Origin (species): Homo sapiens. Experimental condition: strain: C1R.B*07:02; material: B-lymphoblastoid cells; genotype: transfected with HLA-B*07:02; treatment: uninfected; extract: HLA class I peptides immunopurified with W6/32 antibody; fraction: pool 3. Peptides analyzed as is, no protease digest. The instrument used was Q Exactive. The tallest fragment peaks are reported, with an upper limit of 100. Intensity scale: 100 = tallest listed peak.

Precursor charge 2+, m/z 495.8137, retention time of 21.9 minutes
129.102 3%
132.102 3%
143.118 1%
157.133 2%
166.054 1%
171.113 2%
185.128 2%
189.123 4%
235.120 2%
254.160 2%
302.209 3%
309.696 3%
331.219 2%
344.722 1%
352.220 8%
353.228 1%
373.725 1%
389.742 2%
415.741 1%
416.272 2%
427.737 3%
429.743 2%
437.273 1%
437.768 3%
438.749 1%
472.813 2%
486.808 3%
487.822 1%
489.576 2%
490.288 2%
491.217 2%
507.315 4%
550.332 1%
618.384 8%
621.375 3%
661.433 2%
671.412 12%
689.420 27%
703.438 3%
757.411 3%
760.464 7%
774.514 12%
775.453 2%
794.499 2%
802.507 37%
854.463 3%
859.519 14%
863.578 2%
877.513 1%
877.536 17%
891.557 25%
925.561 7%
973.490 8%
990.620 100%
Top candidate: VPRHKALGI (high)
Theoretical neutral mass: 989.6134 Da | Intensity explained: 74% | Backbone bonds with an ion: 8 of 8 | Protein: tRNA (guanosine(18)-2'-O)-methyltransferase TARBP1 (TARBP1, Q13395) | Protein's organism: Homo sapiens | Observed mass: 989.613 Da
Identified fragments:
132.102  y(1)
157.133  int AL-28
171.113  y(2)-18
185.128  int AL
189.123  y(2)
254.160  int PR
302.209  y(3)
309.696  b(5)^2
353.228  b(3)
437.768  y(8)-17^2
486.808  p-18^2
490.288  b(4)
618.384  b(5)
621.375  y(6)-17
671.412  b(6)-18
689.420  b(6)
703.438  int PRHKAL
774.514  a(7)
794.499  y(7)
802.507  b(7)
859.519  b(8)
891.557  y(8)
990.620  p